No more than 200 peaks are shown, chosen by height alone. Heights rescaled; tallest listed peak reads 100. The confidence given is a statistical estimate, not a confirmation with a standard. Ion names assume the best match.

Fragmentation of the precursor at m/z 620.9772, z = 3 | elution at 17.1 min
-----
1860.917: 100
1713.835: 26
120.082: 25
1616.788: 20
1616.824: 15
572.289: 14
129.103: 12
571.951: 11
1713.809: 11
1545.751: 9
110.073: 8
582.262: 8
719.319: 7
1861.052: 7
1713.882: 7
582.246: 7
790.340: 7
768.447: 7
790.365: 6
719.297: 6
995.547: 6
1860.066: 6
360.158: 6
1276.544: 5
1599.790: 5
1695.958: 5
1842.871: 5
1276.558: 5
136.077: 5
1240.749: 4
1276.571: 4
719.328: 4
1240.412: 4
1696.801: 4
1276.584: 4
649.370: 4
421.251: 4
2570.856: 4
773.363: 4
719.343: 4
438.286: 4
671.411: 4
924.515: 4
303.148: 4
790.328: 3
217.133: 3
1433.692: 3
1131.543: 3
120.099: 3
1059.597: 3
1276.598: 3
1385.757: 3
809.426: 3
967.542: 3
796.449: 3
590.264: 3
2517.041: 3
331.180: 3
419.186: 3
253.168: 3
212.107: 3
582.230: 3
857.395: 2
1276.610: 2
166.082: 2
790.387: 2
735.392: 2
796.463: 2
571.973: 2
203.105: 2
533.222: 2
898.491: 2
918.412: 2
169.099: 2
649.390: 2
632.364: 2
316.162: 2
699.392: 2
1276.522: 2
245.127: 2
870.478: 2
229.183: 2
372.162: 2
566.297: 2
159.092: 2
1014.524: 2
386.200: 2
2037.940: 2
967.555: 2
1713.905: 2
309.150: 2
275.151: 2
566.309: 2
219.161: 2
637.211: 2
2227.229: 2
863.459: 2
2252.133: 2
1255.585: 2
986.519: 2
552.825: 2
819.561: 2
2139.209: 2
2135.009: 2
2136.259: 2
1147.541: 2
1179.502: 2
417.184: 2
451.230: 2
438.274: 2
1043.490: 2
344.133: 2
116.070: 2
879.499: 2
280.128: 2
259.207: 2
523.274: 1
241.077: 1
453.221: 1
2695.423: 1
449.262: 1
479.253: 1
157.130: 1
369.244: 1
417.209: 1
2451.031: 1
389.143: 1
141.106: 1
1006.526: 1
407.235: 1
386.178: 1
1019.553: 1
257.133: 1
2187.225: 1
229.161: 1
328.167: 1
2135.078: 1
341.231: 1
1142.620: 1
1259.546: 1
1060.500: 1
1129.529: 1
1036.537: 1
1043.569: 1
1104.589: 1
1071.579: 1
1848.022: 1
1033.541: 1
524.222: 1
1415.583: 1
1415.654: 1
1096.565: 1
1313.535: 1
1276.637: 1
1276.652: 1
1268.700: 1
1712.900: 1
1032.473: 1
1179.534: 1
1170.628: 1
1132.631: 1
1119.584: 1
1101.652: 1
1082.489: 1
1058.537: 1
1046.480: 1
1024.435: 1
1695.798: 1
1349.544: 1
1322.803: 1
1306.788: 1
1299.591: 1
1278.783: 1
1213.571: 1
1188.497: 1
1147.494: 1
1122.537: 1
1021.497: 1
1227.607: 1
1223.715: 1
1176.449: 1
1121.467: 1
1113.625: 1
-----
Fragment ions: 419.186 is y3 +RDE | 582.246 is y4 +Y | 719.319 is y5 +H | 360.158 is y5++ | 790.340 is y6 +A | 918.412 is y7 +Q | 533.222 is y8++ +F | 1179.502 is y10 +GG | 590.264 is y10++ | 1276.571 is y11 +P | 1545.751 is y13 +LR | 773.363 is y13++ | 1616.788 is y14 +A | 1713.835 is y15 +P | 857.395 is y15++ | 571.951 is y15+++ | 245.127 is b2 +FP | 316.162 is b3 +A | 796.449 is b8 | 1071.579 is b10 +FQ | 1142.620 is b11 +A | 1713.882 is b15 | 524.222 is y8-H2O++ | 1259.546 is y11-NH3 | 1415.654 is y12-NH3 | 1599.790 is y14-NH3 | 1695.798 is b15-H2O | 1696.801 is b15-NH3 | 217.133 is a2 | 768.447 is a8 | 1043.569 is a10 | 1860.917 is prec | 341.231 is int ALR | 372.162 is int AHY | 438.286 is int PALR | 110.073 is H immonium | 120.082 is F immonium | 136.077 is Y immonium | 572.289 is y15+++ iso1
Possible identities:
1. FPALRPGGFQAHYRDE - 99%
PTMs: none
Formula: C85H121N25O23
Monoisotopic mass: 1859.9067 Da
Precursor mass error: +1.6 ppm
Intensity explained: 48%
Residues whose order the peaks leave open: L4-R5, R14-D15

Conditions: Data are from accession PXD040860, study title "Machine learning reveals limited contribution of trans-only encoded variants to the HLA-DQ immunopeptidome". Species sampled: Homo sapiens. Recorded for this sample: run type: fraction series; strain: IHW09100; material: HLA-homozygous B lymphoblastoid cells; medium: RPMI with 15% fetal bovine serum and sodium pyruvate; extract: HLA-DQ-bound peptides (SPVL3 antibody affinity eluate); fraction: RP-HPLC fraction 21. The peptides were not produced by a protease digestion step. What were the spectra measured on? TripleTOF 5600.